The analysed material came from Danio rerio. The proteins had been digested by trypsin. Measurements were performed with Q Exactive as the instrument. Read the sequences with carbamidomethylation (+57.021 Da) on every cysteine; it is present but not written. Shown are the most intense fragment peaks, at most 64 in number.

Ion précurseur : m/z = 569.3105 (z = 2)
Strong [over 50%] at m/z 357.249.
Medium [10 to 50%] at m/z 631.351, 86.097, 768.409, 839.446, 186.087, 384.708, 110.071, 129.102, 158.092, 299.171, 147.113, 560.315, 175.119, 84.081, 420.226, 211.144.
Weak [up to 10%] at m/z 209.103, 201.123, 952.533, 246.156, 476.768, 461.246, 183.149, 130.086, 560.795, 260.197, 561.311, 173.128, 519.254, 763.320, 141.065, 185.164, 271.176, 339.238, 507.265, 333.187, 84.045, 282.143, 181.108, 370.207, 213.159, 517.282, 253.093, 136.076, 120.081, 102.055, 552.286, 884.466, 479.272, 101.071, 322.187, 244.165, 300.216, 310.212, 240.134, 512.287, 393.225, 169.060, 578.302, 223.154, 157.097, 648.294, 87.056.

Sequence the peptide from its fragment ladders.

The precursor ion (m/z 569.3105, charge 2+) has a neutral mass of 1136.606 Da.

Take water plus a proton (19.018) as the start and read the y series from the C-terminus:
y1 175.119: +156.101 = R
y2 246.156: +71.037 = A
y3 333.187: +87.031 = S
y4 461.246: +128.059 = Q
y5 560.315: +99.069 = V
y6 631.351: +71.036 = A
y7 768.409: +137.058 = H
y8 839.446: +71.037 = A
y9 952.533: +113.087 = L/I
Step from the final y ion to the whole peptide (MH+): 185.08 = a gap that fits A + N, or G + Q (order open)

b ladder (N-terminus first), start = proton (1.007):
b2 186.087: +185.080 = a gap that fits A + N, or G + Q (order open)
b3 299.171: +113.084 = L/I
b4 370.207: +71.036 = A
b5 507.265: +137.058 = H
b6 578.302: +71.037 = A

Together the steps give <185.080>LAHAVQSAR, with each open stretch written as its mass. Leu and Ile weigh the same, so both are written L.

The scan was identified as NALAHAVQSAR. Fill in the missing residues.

185.080 Da is NA, whose residues add up to 185.080.
The whole peptide comes to 1136.605 Da, against 1136.606 measured.

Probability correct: 99%
Fragment matches: 84.045: Imm-Q-NH3, 86.097: Imm-L/I, 87.056: a1, 101.071: Imm-Q, 110.071: Imm-H, 158.092: a2, 169.060: b2-NH3, 175.119: y1, 181.108: internal AH-CO, 186.087: b2, 209.103: internal AH, 246.156: y2, 271.176: a3, 282.143: b3-NH3, 299.171: b3, 322.187: internal LAH, 333.187: y3, 370.207: b4, 384.708: y7^2+, 393.225: internal ALAH, 420.226: y8^2+, 461.246: y4, 476.768: y9^2+, 479.272: a5, 507.265: b5, 512.287: y10^2+, 560.315: y5, 560.795: prec-NH3^2+, 578.302: b6, 631.351: y6, 768.409: y7, 839.446: y8, 952.533: y9